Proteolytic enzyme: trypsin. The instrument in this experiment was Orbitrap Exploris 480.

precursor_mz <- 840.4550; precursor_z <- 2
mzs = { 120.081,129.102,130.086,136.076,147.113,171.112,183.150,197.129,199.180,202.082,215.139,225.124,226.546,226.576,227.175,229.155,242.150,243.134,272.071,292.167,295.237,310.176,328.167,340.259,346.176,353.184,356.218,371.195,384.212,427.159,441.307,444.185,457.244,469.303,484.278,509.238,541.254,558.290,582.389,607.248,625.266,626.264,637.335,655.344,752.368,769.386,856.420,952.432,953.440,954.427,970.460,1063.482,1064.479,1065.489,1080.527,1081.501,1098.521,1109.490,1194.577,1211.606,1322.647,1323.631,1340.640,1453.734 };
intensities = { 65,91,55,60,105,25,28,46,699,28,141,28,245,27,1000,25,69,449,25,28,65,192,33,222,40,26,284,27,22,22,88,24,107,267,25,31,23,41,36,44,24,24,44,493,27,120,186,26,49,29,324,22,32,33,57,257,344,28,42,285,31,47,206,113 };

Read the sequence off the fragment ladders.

Charge 2+ and m/z 840.4550 put the neutral mass of the precursor at 1678.895 Da.

Stepping through the y ions from the C-terminus, beginning from water plus a proton (19.018):
y1 147.113: +128.095 = K
y2 310.176: +163.063 = Y
y3 457.244: +147.068 = F
y4 558.290: +101.046 = T
y5 655.344: +97.054 = P
y6 769.386: +114.042 = N
y7 856.420: +87.034 = S
y8 970.460: +114.040 = N
y9 1098.521: +128.061 = Q
y10 1211.606: +113.085 = L/I
y11 1340.640: +129.034 = E
y12 1453.734: +113.094 = L/I
Mass difference, last y ion to MH+: 226.17 = perhaps L/I + L/I

b-ion ladder, read starting at the N-terminus, from a single proton (1.007):
b2 227.175: +226.168 = perhaps L/I + L/I
b3 340.259: +113.084 = L/I
b4 469.303: +129.044 = E
b5 582.389: +113.086 = L/I

The steps fix {226.168}LELQNSNPTFYK, where a mass stands for residues that they leave open. L is written for L/I.

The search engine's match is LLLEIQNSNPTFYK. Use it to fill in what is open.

LL accounts for the 226.168 gap (calc. 226.168).
Total: 1678.893 Da calculated, 1678.895 Da from the precursor.

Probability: 99%
Ion assignments: 147.11 y1, 310.18 y2, 457.24 y3, 558.29 y4, 655.34 y5, 769.39 y6, 856.42 y7, 970.46 y8, 1098.52 y9, 1211.61 y10, 1340.64 y11, 1453.73 y12, 227.18 b2, 340.26 b3, 469.30 b4, 582.39 b5, 129.10 y1-H2O, 130.09 y1-NH3, 292.17 y2-H2O, 637.34 y5-H2O, 752.37 y6-NH3, 953.44 y8-NH3, 1081.50 y9-NH3, 541.25 y9-NH3++, 1194.58 y10-NH3, 1322.65 y11-H2O, 1323.63 y11-NH3, 199.18 a2, 441.31 a4, 202.08 NS internal, 215.14 LE-CO internal, 225.12 LE-H2O internal, 242.15 IQ internal, 243.13 LE internal, 328.17 PTF-H2O internal, 346.18 PTF internal, 353.18 EIQ-H2O internal, 356.22 LLE internal, 371.20 EIQ internal, 444.19 QNSN internal, 484.28 LEIQ internal, 509.24 PTFY internal, 120.08 immonium F, 136.08 immonium Y